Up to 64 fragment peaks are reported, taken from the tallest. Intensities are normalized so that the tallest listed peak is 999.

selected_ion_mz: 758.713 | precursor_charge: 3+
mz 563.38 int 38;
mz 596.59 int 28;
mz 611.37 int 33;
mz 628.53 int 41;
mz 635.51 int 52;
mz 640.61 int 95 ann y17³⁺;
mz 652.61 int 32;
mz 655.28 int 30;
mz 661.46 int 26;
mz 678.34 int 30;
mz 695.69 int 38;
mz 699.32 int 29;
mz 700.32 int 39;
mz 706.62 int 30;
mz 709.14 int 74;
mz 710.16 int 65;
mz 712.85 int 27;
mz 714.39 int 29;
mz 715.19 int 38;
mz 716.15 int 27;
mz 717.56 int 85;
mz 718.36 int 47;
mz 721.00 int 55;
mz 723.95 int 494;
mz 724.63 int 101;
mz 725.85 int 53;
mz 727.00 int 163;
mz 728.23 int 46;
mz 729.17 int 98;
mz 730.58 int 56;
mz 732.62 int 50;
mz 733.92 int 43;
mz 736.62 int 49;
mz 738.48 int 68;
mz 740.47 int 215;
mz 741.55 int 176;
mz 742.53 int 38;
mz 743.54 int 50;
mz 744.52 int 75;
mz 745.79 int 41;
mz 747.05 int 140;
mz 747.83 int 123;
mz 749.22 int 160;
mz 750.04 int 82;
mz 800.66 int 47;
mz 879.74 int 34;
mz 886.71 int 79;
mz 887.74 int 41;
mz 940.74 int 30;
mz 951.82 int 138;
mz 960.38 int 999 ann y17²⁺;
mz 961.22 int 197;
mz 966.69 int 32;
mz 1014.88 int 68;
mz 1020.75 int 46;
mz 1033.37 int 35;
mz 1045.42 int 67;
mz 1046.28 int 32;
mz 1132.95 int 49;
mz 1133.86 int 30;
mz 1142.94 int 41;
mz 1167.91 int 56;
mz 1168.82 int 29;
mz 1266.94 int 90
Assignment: NAGIPHQETAIQQGTSESLHR [fairly high]
Mods: none
Formula: C94H152N32O34
Explained intensity: 20%
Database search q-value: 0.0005
Observed mass: 2273.117 Da

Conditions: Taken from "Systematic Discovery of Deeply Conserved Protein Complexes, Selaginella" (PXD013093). Organism(s): Selaginella moellendorffii. Sample conditions: run type: fraction series; material: green tissue; extract: native protein extract, size exclusion chromatography; fraction: SEC fraction 23. Digestion enzyme: trypsin. Spectrometer: Orbitrap Fusion Lumos. Fragment m/z values are accurate only to about 0.5.